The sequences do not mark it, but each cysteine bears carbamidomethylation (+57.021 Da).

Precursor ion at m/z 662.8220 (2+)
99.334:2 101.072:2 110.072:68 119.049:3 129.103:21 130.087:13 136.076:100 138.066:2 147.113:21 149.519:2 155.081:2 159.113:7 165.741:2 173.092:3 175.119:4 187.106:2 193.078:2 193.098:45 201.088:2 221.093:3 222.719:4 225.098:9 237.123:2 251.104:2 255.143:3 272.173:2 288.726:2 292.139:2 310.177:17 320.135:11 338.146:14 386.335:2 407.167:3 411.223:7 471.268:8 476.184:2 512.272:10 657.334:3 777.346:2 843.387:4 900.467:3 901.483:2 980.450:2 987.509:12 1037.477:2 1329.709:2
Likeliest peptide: EAHSSTSITTYK - confident, 99%
PTMs: none
Calculated monoisotopic mass: 1323.6307 Da
Error: -0.9 ppm
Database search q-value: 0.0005
Protein: ATP synthase F0 (SMACR_00759, A0A8S8ZV72)
Taxon: Sordaria macrospora
Order taken from the database: E1-A2, S5-I8
Peak annotations:
y1+: 147.113
y2+: 310.177
y3+: 411.223
y4+: 512.272
y8+: 900.467
y9+: 987.509
b2+: 201.088
b3+: 338.146
y1-H2O+: 129.103
y1-NH3+: 130.087
b3-H2O+: 320.135
b4-H2O+: 407.167
a2+: 173.092
int HS: 225.098
immonium H: 110.072
immonium Y: 136.076

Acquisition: The material is from Sordaria macrospora. Conditions of this sample: material: mycelium, biotin affinity-enriched proteins; medium: Biomalt maize medium. enzyme=trypsin. Mass spectrometer used: Q Exactive HF. Peaks come from MaxQuant's processed lists, in which most multiply charged fragments are given as 1+.